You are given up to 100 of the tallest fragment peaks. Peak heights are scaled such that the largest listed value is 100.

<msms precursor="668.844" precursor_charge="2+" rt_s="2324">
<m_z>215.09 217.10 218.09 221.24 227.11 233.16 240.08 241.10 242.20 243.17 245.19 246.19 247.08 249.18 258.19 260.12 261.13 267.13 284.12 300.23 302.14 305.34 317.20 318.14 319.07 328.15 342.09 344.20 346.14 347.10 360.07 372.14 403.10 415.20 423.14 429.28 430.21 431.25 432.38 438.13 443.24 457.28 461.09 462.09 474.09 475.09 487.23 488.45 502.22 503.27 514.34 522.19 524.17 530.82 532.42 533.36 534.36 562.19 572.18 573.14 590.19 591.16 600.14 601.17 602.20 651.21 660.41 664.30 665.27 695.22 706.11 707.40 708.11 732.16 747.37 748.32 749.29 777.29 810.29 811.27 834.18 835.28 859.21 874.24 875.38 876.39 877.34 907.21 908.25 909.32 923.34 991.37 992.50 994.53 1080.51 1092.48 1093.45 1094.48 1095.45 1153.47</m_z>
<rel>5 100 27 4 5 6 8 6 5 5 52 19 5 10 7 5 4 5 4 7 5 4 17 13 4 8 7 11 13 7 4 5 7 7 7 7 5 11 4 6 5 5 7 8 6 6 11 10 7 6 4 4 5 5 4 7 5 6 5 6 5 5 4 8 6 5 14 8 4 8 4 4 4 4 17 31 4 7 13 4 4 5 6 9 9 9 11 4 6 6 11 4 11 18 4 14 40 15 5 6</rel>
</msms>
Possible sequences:
1. PFTDEPYGIAVK, 99%
Formula: C63H93N13O19 | Theoretical neutral mass: 1335.6711 Da | Matched intensity: 31% | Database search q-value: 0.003 | Neutral mass: 1335.673 Da
Fragment ions:
a2	217.10
b2	245.19
y2	246.19
y3	317.20
y7	747.37
y10	1092.48
b3	346.14
y5	487.23
b3-H2O	328.15
b4	461.09
a5	562.19
b4-H2O	443.24
b5-H2O	572.18
b2-H2O	227.11
b5	590.19

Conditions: The sample was taken from Bacillus subtilis subsp. subtilis NCIB 3610 = ATCC 6051 = DSM 10. Experimental condition: strain: NCIB 3610; material: pellicle biofilm cells; time: 32 h. Protease for the digest: trypsin. Dissociation method: HCD. Fragment masses are of low resolution, good to about 0.5 m/z.